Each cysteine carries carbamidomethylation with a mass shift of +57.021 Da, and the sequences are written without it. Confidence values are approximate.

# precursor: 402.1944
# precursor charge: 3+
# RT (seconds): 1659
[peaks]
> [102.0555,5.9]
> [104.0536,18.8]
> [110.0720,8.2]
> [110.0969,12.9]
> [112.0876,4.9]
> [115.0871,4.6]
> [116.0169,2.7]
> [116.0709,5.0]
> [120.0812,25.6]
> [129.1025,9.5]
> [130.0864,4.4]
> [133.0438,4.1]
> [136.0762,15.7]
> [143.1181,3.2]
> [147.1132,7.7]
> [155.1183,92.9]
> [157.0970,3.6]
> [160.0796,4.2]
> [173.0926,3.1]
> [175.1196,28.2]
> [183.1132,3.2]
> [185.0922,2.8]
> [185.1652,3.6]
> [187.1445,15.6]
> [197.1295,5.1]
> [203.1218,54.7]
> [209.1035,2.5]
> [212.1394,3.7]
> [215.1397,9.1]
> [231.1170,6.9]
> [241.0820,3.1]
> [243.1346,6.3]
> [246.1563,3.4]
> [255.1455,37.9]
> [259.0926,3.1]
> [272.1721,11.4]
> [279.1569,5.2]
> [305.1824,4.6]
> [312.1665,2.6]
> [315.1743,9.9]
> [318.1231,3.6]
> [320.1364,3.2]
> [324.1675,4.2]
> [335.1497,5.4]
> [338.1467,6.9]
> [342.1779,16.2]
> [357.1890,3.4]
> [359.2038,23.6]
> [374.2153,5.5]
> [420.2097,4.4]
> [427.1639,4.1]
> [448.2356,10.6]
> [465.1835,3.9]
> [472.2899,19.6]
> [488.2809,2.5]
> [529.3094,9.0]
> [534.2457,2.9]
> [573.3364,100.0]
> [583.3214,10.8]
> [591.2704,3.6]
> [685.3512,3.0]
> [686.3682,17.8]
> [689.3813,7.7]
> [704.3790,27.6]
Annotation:
y(1)	175.1196
y(2)	246.1563
y(3)	374.2153
y(4)	534.2457
y(5)	591.2704
b(2)	243.1346
y(3)-NH3	357.1890
a(2)	215.1397
imm(E)	102.0555
imm(R-NH3)	112.0876
imm(C(cam))	133.0438
Peptide call: IEEELGCQAR
Probability: 90%
Modifications: only the fixed ones; Formula: C48H81N15O19S; Theoretical neutral mass: 1203.5554 Da; Mass error: +5.0 ppm; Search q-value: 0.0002; Neutral mass: 1203.561 Da

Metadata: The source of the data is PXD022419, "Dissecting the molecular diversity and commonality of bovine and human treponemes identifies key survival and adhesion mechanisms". Sample conditions: material: cell pellet. enzyme=trypsin. The instrument used was Q Exactive.